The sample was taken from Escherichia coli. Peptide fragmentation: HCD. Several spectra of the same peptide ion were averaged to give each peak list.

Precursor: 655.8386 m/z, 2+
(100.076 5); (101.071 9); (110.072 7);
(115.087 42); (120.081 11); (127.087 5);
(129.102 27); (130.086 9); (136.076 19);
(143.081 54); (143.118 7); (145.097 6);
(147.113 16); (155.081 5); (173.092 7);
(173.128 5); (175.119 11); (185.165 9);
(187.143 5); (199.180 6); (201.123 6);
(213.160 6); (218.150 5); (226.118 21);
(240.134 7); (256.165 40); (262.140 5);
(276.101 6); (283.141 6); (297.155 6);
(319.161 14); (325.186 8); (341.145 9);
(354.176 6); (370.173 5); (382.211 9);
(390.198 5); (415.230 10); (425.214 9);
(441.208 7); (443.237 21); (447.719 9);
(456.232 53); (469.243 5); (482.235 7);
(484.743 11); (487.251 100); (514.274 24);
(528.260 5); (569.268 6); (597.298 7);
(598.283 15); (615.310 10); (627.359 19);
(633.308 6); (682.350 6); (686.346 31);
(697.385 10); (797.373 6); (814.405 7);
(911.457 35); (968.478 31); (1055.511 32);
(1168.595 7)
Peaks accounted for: y1 +K (147.113); y2 +D (262.140); y3 +G (319.161); y4 +A (390.198); y5 +P (487.251); y6 +Q (615.310); y7 +A (686.346); y8 +Q (814.405); y9 +P (911.457); y9^2 (456.232); y10 +G (968.478); y10^2 (484.743); y11 +S (1055.511); y11^2 (528.260); y12 +L (1168.595); b1 +(carb)-V (143.081); b2 +L (256.165); y1-18 (129.102); y1-17 (130.086); y5-18 (469.243); y6-18 (597.298); y6-17 (598.283); y8-17 (797.373); y9-17^2 (447.719); b3-18 (325.186); b4-18 (382.211); a1 (115.087); internal GP-28 (127.087); internal GP (155.081); internal LS-28 (173.128); internal LS (201.123); internal PQ (226.118); internal GPQ (283.141); internal PQA (297.155); internal PAGD (341.145); internal GPQA (354.176); internal SGPQ (370.173); internal PQAQ (425.214); immonium Q (101.071)
Suggested sequence: (carb)-VLSGPQAQPAGDK (high)
PTMs: carbamylation on the N-terminus
Chemical formula: C55H91N17O20
Calculated mass: 1309.6626 Da
Bond coverage: 12 of 12
Protein: 6-phosphogluconate dehydrogenase, decarboxylating (gnd, P00350)
Residues: 302-314